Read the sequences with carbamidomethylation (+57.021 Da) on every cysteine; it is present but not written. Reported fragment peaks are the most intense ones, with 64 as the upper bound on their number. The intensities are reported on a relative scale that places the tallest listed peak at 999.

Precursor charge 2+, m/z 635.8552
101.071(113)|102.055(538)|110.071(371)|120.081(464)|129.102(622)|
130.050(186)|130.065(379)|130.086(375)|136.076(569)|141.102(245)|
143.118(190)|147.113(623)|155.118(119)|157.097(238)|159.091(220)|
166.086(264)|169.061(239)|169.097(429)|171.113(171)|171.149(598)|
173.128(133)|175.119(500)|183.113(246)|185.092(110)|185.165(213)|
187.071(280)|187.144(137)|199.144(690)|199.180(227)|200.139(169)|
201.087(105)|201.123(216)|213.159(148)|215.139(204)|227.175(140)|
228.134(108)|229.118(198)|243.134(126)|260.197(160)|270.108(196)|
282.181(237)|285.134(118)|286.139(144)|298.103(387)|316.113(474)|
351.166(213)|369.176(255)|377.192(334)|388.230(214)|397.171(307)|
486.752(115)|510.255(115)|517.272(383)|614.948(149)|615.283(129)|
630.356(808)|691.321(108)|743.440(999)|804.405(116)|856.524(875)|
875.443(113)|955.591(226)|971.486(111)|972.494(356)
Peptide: EGQ(deam)VLLLENVR
Probability: 0.99
Alternative assignments: -
Mods: deamidation on Q3
Chemical formula: C55H95N15O19
Taxon: Thermoclostridium stercorarium
Neutral mass: 1269.696 Da
Residues the ladder does not order: E1-G2, N9-V10
Identified fragments:
175.119 → y1
388.230 → y3
517.272 → y4
630.356 → y5
743.440 → y6
856.524 → y7
955.591 → y8
187.071 → b2
316.113 → b3
169.061 → b2-H2O
298.103 → b3-H2O
397.171 → b4-H2O
510.255 → b5-H2O
102.055 → a1
286.139 → int(GQ(deam)V)

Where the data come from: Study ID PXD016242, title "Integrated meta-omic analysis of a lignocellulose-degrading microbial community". Recorded for this sample: organism: SEM1b microbial consortium (Ruminiclostridium thermocellum, Coprothermobacter proteolyticus, Methanothermobacter thermautotrophicus and others); material: cells from culture; medium: spruce cellulose medium; time: 13 h. Peptides were generated by digestion with trypsin. The instrument in this experiment was Q Exactive; ions were fragmented by HCD.